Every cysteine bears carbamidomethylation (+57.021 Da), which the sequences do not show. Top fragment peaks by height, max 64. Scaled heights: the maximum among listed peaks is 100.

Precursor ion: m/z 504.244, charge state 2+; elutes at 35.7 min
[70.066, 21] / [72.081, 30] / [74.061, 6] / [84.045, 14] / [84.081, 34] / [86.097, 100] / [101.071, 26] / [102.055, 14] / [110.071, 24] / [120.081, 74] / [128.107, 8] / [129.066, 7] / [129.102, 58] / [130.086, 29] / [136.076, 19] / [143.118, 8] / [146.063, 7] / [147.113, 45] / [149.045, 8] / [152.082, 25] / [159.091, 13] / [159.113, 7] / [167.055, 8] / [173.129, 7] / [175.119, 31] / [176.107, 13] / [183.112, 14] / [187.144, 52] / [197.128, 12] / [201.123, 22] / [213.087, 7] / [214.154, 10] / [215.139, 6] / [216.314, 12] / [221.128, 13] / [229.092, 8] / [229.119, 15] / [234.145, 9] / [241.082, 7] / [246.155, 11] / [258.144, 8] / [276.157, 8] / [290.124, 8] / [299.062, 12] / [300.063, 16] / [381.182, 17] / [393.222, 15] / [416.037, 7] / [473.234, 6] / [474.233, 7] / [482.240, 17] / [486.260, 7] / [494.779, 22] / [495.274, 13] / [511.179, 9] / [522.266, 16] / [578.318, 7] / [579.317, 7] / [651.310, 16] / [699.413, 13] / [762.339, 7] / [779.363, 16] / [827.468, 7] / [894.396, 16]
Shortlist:
1. LDQEEFAR [almost certain]
Mods: none
Molecular formula: C43H66N12O16
Matched intensity: 37%
Protein: Calpain-13 (Capn13, Q3UW68)
Protein positions: 554-561
Taxon: Mus musculus
Measured neutral mass: 1006.473 Da
Order taken from the database: none
Marked peaks: 175.12 y1 +R, 246.16 y2 +A, 393.22 y3 +F, 522.27 y4 +E, 651.31 y5 +E, 779.36 y6 +Q, 894.40 y7 +D, 229.12 b2 +LD, 762.34 b6, 381.18 y6-H2O 2+, 201.12 a2, 84.05 imm. E-H2O, 86.10 imm. L/I, 101.07 imm. Q, 102.06 imm. E, 120.08 imm. F

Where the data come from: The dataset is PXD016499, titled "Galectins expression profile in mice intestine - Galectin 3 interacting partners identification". Derived from Mus musculus. Jejunum enterocyte lysates (Triton X-100/NP40); lactose-agarose pull-down with on-bead trypsin/LysC digestion, or Gal3-His Ni-NTA pull-down, SDS-PAGE band, in-gel digestion, StageTip desalting; nanoLC-MS/MS on Q Exactive HF-X or Orbitrap Fusion. Recorded for this sample: strain: C57BL/6; material: jejunum enterocytes. Proteins were proteolysed with trypsin. Note that fragmentation was by HCD.